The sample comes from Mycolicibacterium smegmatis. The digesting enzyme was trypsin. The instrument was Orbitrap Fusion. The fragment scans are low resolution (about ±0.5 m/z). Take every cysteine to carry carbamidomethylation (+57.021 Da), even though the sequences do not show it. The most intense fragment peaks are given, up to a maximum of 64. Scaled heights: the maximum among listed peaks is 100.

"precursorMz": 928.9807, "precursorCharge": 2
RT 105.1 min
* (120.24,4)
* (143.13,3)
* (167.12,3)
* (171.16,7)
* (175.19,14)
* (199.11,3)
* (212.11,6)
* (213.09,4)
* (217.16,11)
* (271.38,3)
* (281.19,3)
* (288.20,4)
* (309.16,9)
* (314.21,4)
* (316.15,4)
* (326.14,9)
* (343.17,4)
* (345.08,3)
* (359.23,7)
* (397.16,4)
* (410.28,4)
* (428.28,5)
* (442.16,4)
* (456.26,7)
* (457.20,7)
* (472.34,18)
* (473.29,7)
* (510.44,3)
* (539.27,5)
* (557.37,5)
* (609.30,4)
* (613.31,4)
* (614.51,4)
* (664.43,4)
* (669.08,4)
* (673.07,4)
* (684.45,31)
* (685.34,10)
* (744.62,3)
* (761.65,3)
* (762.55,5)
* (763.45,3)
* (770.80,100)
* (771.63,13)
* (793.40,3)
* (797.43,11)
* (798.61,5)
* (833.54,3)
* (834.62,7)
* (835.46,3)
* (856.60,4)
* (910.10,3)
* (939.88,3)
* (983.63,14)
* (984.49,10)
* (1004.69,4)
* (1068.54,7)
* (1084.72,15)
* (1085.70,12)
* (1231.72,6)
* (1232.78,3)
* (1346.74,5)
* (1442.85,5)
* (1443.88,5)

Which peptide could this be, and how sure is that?
SETPPNFTWLPDLALR
Posterior probability: 0.99

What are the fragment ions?
120.24 -> F immonium | 175.19 -> y1+ | 199.11 -> b2-H2O+ | 217.16 -> b2+ | 288.20 -> y2+ | 359.23 -> y3+ | 397.16 -> b4-H2O+ | 472.34 -> y4+ | 473.29 -> y4+ isotope | 609.30 -> b6-NH3+ | 684.45 -> y6+ | 685.34 -> y6+ isotope | 770.80 -> y13++ | 797.43 -> y7+ | 798.61 -> y7+ isotope | 983.63 -> y8+ | 984.49 -> y8+ isotope | 1084.72 -> y9+ | 1085.70 -> y9+ isotope | 1231.72 -> y10+ | 1232.78 -> y10+ isotope | 1442.85 -> y12+ | 1443.88 -> y12+ isotope

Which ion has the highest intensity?
The ion y13++ gives the peak at m/z 770.80; it corresponds to the last 13 residues (PPNFTWLPDLALR), charge 2+.